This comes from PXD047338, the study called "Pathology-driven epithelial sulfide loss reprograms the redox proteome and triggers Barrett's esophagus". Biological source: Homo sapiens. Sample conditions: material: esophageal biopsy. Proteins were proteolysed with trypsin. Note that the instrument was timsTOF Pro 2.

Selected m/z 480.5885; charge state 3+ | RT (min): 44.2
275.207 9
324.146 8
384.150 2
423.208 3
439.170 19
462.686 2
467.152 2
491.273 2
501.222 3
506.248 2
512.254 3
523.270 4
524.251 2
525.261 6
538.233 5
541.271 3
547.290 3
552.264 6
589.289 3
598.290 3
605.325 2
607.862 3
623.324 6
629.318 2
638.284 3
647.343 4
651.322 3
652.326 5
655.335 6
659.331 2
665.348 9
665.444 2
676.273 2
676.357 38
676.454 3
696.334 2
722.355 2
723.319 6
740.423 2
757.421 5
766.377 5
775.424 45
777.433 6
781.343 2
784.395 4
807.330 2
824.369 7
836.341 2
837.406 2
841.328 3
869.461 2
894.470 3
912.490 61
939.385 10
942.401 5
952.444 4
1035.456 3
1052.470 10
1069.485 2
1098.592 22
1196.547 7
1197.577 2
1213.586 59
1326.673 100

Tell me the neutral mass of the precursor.
Result 1438.744 Da; calc: (m/z − 1.00728) × 3.

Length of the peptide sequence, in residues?
Its length is 12 residues.

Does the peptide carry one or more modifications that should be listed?
No modification to report.

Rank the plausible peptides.
  ILDWHVANTDKK [99%]

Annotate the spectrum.
y2 +KK = 275.207; y4 +TD = 491.273; y5 +N = 605.325; y6 +A = 676.357; y7 +V = 775.424; y8 +H = 912.490; y10 +DW = 1213.586; y11 +L = 1326.673; b5 = 665.348; b11(2+) = 647.343; y6-NH3 = 659.331; y7-H2O = 757.421; y8-H2O = 894.470; y9-NH3(2+) = 541.271; y10-NH3 = 1196.547; y10-H2O(2+) = 598.290; y11-NH3(2+) = 655.335; int. WH = 324.146; int. DWH = 439.170

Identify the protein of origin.
Transaldolase (TALDO1, P37837), residues 193 to 204.

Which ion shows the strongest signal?
The peak at m/z 1326.673 is assigned to y11, which represents the last 11 residues (LDWHVANTDKK), charge 1+.

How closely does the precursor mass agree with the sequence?
Using the theoretical m/z of 480.5929, one obtains an error of -9.2 ppm.